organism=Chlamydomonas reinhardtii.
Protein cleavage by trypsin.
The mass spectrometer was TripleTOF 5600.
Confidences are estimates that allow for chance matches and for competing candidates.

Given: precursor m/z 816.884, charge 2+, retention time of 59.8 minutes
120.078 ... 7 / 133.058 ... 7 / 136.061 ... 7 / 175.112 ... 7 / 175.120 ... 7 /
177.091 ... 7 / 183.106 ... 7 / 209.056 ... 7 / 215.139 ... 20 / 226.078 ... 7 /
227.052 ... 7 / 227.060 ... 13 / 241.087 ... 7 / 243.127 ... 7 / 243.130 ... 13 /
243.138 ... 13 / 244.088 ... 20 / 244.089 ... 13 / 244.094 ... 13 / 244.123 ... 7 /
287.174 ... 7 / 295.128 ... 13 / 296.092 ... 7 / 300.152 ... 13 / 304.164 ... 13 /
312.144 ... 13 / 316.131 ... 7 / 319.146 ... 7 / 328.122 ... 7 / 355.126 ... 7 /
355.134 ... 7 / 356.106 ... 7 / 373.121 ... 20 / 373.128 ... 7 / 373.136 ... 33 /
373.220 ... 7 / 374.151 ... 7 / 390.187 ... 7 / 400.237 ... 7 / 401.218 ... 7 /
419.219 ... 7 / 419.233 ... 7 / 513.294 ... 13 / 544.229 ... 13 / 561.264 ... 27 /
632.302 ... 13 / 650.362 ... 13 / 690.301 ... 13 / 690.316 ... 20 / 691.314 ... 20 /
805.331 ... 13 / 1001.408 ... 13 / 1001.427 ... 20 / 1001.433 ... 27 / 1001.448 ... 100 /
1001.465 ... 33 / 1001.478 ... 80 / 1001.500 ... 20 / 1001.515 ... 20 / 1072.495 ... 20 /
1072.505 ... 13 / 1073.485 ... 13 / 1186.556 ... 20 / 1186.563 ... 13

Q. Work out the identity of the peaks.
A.
175.12  y1
304.16  y2
690.30  y6
805.33  y7
1001.45  y9
1186.56  y11
243.13  b2
300.15  b3
561.26  b5
632.30  b6
1072.50  b10
544.23  y5-NH3
215.14  a2
373.14  internal-DEGA
120.08  immonium F

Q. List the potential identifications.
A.
#1 LEGFNAPVDEGAEER | confident, 99%

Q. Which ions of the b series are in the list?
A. b2, b3, b5, b6 and b10.

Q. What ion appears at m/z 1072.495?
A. The signal at m/z 1072.495 is annotated b10: the first 10 residues (LEGFNAPVDE), charge 1+.

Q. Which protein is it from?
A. Uncharacterized protein (CHLRE_05g233050v5, A8JG73), residues 48 to 62.

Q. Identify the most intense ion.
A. Assignment for m/z 1001.448: y9, i.e. the last 9 residues (PVDEGAEER), charge 1+.